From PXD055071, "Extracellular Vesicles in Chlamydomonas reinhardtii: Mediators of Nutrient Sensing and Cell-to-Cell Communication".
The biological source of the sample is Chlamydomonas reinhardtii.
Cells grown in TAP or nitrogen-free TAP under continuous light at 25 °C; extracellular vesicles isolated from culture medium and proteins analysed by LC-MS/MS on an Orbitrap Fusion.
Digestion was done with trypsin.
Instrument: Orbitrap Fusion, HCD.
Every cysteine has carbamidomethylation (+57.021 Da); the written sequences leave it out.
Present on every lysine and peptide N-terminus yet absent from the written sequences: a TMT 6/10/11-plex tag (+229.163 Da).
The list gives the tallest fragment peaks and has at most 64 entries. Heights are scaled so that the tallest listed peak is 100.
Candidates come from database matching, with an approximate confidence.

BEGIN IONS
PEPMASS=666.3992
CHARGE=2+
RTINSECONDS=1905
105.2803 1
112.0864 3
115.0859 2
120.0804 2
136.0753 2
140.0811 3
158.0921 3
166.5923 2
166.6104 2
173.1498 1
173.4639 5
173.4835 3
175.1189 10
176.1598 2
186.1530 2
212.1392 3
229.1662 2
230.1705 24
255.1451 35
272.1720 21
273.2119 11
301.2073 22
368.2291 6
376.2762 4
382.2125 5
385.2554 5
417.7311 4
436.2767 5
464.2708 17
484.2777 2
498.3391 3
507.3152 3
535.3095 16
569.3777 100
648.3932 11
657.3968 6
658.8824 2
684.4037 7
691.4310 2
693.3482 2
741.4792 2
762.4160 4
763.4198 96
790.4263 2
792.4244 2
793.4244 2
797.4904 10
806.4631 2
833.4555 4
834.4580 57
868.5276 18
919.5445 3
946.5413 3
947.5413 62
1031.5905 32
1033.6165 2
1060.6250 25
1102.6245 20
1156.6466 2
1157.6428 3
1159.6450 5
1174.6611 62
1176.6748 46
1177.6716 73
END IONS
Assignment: AYALDALLPR
Confidence: 0.99
Elemental formula: C59[13C]4H103N14[15N]O16; Calculated mass: 1330.7812 Da; Backbone bonds with an ion: 9 of 9; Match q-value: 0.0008; Protein match: Uncharacterized protein (CHLRE_02g144005v5, A0A2K3E3X9); Position in protein: 313-322; Neutral mass: 1330.784 Da; Order not shown by the fragments: none
Peak annotations: imm R-NH3 = 112.0864 | imm Y = 136.0753 | y1-NH3 = 158.0921 | y1 = 175.1189 | whole tag = 230.1705 | y2-NH3 = 255.1451 | y2 = 272.1720 | a1 = 273.2119 | b1 = 301.2073 | y3-NH3 = 368.2291 | y3 = 385.2554 | a2 = 436.2767 | b2 = 464.2708 | y4 = 498.3391 | a3 = 507.3152 | b3 = 535.3095 | y5 = 569.3777 | b4 = 648.3932 | precursor-H2O²⁺ = 657.3968 | y6 = 684.4037 | b5 = 763.4198 | y7 = 797.4904 | a6 = 806.4631 | b6 = 834.4580 | y8 = 868.5276 | a7 = 919.5445 | b7 = 947.5413 | y9 = 1031.5905 | b8 = 1060.6250